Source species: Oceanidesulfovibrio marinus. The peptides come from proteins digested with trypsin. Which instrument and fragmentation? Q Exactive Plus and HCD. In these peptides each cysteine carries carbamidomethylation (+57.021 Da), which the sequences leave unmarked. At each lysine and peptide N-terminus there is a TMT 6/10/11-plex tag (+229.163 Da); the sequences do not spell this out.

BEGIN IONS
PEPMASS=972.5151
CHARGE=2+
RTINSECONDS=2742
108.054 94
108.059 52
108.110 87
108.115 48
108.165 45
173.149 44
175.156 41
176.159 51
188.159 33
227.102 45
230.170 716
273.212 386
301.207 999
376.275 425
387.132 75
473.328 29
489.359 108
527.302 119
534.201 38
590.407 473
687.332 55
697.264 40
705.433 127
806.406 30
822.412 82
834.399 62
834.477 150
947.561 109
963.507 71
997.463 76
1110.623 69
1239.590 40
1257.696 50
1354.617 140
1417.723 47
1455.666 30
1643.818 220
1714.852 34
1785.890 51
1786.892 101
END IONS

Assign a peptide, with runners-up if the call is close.
1. APECFYIEDTLK 99%

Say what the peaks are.
b1 301.207 | tag ion 230.170 | y3 590.407 | y1 376.275 | a1 273.212 | y11 1643.818 | y5 834.477 | b9 1354.617 | y4 705.433 | b3 527.302 | y6 947.561 | y2 489.359 | y11++ 822.412 | b6 997.463 | PEC internal 387.132 | precursor-H2O++ 963.507 | y7 1110.623 | b5 834.399 | b4 687.332 | y8 1257.696 | y9 1417.723 | PE internal 227.102 | PECFY internal 697.264 | b8 1239.590 | PECF internal 534.201 | b10 1455.666 | a5 806.406

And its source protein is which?
Malate dehydrogenase (E8L03_13895, A0ABX6NIA6), residues 140 to 151 (shared; other genes: 1).

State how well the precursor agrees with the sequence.
The deviation from the calculated m/z of 972.5131 is +2.1 ppm.

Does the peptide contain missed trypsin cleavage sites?
It has none.

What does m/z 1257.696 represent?
m/z 1257.696 is labelled y8, which refers to the last 8 residues (FYIEDTLK), charge 1+.